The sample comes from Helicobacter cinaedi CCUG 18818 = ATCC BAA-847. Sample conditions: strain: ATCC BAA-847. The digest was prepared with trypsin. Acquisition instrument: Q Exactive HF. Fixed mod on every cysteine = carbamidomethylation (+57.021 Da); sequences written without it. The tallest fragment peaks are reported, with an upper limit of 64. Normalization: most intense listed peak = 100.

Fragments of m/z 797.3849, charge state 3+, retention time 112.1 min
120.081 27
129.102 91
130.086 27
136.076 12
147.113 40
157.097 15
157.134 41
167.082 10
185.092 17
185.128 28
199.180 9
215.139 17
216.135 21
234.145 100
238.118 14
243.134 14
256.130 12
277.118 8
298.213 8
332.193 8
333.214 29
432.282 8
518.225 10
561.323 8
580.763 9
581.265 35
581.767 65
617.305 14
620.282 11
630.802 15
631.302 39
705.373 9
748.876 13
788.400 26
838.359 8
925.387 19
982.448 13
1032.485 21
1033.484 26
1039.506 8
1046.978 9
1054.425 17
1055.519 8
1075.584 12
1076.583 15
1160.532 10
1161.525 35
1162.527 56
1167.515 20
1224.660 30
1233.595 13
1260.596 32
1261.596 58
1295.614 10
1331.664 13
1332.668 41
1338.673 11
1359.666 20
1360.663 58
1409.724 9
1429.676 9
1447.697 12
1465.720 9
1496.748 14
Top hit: ALIESAFESFKLESSMCQNAK
Match confidence: very high
Monoisotopic mass: 2389.1294 Da; Error: +1.5 ppm; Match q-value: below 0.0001; Residues whose order the peaks leave open: A1-L2, S5-F10, S15-M16, C17-Q18, N19-A20
Fragment annotation: y1 147.113 | y3 332.193 | y5 620.282 | y7 838.359 | y8 925.387 | y9 1054.425 | y10 1167.515 | y11 1295.614 | y17(2+) 982.448 | y18(2+) 1046.978 | b2 185.128 | b3 298.213 | y1-H2O 129.102 | y1-NH3 130.086 | a2 157.134 | Imm-F 120.081